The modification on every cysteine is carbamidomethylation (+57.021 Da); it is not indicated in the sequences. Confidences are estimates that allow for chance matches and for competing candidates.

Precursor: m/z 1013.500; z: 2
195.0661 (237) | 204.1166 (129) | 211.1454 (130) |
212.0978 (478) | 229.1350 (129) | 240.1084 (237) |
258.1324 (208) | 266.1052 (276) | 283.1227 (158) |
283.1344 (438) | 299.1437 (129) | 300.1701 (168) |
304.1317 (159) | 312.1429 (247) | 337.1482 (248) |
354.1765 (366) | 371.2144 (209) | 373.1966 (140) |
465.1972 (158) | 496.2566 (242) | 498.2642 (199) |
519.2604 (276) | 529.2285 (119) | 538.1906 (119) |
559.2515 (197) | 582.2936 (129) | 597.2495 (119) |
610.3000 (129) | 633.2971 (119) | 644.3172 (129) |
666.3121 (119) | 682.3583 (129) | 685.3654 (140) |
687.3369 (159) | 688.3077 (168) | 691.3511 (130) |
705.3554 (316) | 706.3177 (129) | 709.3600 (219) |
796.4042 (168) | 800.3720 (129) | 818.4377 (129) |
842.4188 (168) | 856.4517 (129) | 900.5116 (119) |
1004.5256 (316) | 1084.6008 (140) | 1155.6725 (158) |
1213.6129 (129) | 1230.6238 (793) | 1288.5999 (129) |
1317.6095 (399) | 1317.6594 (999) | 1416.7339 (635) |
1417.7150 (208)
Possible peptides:
- NPAAQQVSPEWIWACIR [90%]
Mods: only the fixed ones
Chemical formula: C91H136N26O25S
Monoisotopic mass: 2024.9891 Da
From protein: DNA ligase 3 (LIG3, P49916)
Species: Homo sapiens
Measured neutral mass: 2024.985 Da
Order taken from the database: N1-A4, P9-E10, W13-R17
Explained peaks: 705.3554: y(5), 818.4377: y(6), 1004.5256: y(7), 1230.6238: y(9), 1317.6594: y(10), 1416.7339: y(11), 354.1765: b(4), 610.3000: b(6), 709.3600: b(7), 796.4042: b(8), 1213.6129: y(9)-NH3, 337.1482: b(4)-NH3, 691.3511: b(7)-H2O, 371.2144: IWA internal, 496.2566: PAAQQ internal

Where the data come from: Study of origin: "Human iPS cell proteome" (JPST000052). The specimen is from Homo sapiens. Digestion: trypsin. Acquisition instrument: TripleTOF 5600.